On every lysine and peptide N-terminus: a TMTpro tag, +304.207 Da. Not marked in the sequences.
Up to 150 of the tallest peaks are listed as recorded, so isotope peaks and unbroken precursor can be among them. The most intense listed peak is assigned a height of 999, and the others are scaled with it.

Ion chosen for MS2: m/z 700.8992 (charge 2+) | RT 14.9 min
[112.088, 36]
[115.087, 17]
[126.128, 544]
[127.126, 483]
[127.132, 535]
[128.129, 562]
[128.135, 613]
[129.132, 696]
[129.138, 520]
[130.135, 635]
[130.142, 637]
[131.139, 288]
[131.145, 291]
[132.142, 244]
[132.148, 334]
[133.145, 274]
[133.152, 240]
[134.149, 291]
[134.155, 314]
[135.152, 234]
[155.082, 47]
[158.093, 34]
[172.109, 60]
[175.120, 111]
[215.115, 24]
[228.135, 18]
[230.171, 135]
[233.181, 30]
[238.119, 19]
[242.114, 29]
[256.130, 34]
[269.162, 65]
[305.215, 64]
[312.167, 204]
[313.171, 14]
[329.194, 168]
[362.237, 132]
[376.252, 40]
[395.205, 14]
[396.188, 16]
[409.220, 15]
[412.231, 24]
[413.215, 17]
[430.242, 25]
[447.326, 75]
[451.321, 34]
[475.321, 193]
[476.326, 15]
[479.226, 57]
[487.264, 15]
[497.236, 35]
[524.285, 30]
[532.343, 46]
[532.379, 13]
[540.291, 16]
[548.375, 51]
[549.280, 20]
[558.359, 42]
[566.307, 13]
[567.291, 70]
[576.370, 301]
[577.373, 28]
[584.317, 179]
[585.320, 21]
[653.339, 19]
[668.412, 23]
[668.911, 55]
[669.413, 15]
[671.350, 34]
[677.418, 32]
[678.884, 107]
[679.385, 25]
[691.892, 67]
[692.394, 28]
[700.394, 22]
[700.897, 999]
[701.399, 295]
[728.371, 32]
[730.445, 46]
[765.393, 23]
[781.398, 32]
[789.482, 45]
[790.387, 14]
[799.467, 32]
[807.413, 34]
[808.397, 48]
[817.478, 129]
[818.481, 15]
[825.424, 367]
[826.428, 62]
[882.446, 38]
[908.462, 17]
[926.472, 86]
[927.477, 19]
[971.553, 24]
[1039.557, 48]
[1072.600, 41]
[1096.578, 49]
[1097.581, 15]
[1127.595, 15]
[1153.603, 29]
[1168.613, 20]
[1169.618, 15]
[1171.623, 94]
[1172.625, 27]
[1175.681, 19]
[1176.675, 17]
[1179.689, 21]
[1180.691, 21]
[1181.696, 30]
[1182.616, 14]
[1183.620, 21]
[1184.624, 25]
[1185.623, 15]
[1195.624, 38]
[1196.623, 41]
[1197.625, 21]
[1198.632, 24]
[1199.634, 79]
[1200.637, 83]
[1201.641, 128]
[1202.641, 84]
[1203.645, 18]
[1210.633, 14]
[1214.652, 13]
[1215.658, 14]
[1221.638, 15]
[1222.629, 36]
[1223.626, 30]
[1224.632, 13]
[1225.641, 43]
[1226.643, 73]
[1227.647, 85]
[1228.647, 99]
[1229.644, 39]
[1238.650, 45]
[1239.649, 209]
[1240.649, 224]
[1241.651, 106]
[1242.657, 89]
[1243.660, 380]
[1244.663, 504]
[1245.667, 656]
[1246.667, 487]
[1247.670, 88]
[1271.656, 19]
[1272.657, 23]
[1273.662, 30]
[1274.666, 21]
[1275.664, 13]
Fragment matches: 175.12 y(1), 329.19 y(3), 430.24 y(4), 487.26 y(5), 584.32 y(6), 671.35 y(7), 728.37 y(8), 825.42 y(9), 413.22 y(9)^2, 926.47 y(10), 1039.56 y(11), 362.24 b(1), 475.32 b(2), 576.37 b(3), 730.45 b(5), 817.48 b(6), 971.55 b(8), 1072.60 b(9), 158.09 y(1)-17, 215.12 y(2)-17, 312.17 y(3)-17, 412.23 y(4)-18, 566.31 y(6)-18, 567.29 y(6)-17, 653.34 y(7)-18, 807.41 y(9)-18, 808.40 y(9)-17, 908.46 y(10)-18, 558.36 b(3)-18, 799.47 b(6)-18, 447.33 a(2), 548.38 a(3), 789.48 a(6), 691.89 parent-18^2, 700.90 parent^2, 238.12 int. TPG-18, 242.11 int. PGS, 256.13 int. TPG, 396.19 int. PGSPG, 497.24 int. PGSPGT, 112.09 imm. R-17, 305.22 whole tag, 126.13 tag reporter, 127.13 tag reporter, 127.13 tag reporter, 128.13 tag reporter, 128.14 tag reporter, 129.13 tag reporter, 129.14 tag reporter, 130.14 tag reporter, 130.14 tag reporter, 131.14 tag reporter, 131.15 tag reporter, 132.14 tag reporter, 132.15 tag reporter, 133.15 tag reporter, 133.15 tag reporter, 134.15 tag reporter, 134.16 tag reporter, 135.15 tag reporter, 313.17 y(3)-17 iso1, 476.33 b(2) iso1, 577.37 b(3) iso1, 585.32 y(6) iso1, 692.39 parent-18^2 iso1, 701.40 parent^2 iso1, 818.48 b(6) iso1, 826.43 y(9) iso1, 927.48 y(10) iso1
Possible peptides:
#1 GLTPGSPGTPGR (confidence 99%)
Modified residues: only the fixed ones
Precursor error: +6.7 ppm
Share of listed intensity explained: 69%
Backbone bonds with an ion: 10 of 11
Protein match: Alpha-protein kinase 3 (Alpk3, Q924C5)
Order not shown by the fragments: P10-G11

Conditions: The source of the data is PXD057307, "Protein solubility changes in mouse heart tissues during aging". Material from Mus musculus was analysed. Sample details: material: heart tissue; fraction: 31. Proteins were subjected to digestion with trypsin. Acquisition: HCD on Q Exactive HF.